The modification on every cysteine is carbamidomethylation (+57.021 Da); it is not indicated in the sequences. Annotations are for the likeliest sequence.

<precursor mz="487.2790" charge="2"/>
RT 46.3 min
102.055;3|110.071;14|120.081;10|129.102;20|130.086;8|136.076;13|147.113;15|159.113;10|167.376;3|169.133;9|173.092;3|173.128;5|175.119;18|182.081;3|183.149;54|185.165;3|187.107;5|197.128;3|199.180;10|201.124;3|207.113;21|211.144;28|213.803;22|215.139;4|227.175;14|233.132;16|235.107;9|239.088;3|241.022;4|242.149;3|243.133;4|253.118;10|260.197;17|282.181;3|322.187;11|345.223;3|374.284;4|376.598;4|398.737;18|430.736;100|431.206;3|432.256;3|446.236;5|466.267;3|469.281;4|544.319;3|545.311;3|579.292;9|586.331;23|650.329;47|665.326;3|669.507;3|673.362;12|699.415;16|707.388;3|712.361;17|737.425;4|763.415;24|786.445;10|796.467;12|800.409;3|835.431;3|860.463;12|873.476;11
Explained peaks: y1 +R (175.119) | y3 +GI (345.223) | y4 +S (432.256) | y5 +M[Oxidation] (579.292) | y6 +A (650.329) | y7 +I (763.415) | y8 +P (860.463) | y8^2 (430.736) | b2 +IP (211.144) | y6-CH4SO (586.331) | y7-CH4SO (699.415) | y8-CH4SO (796.467) | y8-CH4SO^2 (398.737) | a2 (183.149) | internal PIA (282.181)
Suggested sequence: IPIAM[Oxidation]SGIR [almost certain]
Modified residues: oxidation on M5 | Chemical formula: C42H76N12O12S | Mass error: +0.8 ppm | Bonds covered: 7 of 8 | Source protein: Stalled ribosome sensor GCN1 (Gcn1, E9PVA8) | Protein's organism: Mus musculus | Residues the ladder does not order: G7-I8

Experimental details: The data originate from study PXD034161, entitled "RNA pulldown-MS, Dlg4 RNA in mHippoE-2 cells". Material from Mus musculus was analysed. Sample details: strain: mHippoE-2; material: hippocampal cell line lysate; extract: RNA pulldown, streptavidin-agarose, biotin elution. The digestion used trypsin. MS used: Q Exactive HF.